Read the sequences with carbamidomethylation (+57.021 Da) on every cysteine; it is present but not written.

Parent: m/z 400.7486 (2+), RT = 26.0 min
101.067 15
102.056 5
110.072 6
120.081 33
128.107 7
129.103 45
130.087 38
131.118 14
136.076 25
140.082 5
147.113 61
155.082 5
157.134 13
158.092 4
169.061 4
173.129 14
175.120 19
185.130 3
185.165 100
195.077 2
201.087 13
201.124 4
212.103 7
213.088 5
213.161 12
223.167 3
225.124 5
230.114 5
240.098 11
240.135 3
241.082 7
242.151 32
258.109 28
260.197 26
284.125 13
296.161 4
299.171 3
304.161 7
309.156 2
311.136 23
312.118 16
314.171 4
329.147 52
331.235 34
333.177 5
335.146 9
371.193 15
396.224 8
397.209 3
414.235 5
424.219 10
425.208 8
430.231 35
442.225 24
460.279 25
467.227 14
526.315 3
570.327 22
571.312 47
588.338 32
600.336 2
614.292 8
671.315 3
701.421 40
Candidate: VLQEAIK
Posterior probability: 95%
Formula: C36H65N9O11
Precursor error: +2.9 ppm
Share of listed intensity explained: 65%
Bonds covered: 6 of 6
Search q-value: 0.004
Fragment ions: 102.056 is imm. E; 129.103 is y1-H2O; 130.087 is y1-NH3; 147.113 is y1; 157.134 is internal AI-CO; 185.130 is internal AI; 185.165 is a2; 201.087 is internal EA; 213.161 is b2; 230.114 is internal QE-CO; 240.098 is internal QE-H2O; 242.151 is internal LQ; 258.109 is internal QE; 260.197 is y2; 296.161 is internal EAI-H2O; 311.136 is internal QEA-H2O; 314.171 is internal EAI; 329.147 is internal QEA; 331.235 is y3; 371.193 is internal LQE; 460.279 is y4; 570.327 is y5-H2O; 571.312 is y5-NH3; 588.338 is y5; 701.421 is y6

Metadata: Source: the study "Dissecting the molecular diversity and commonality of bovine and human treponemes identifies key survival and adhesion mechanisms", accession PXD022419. The peptides result from digestion with trypsin. Measured on Q Exactive.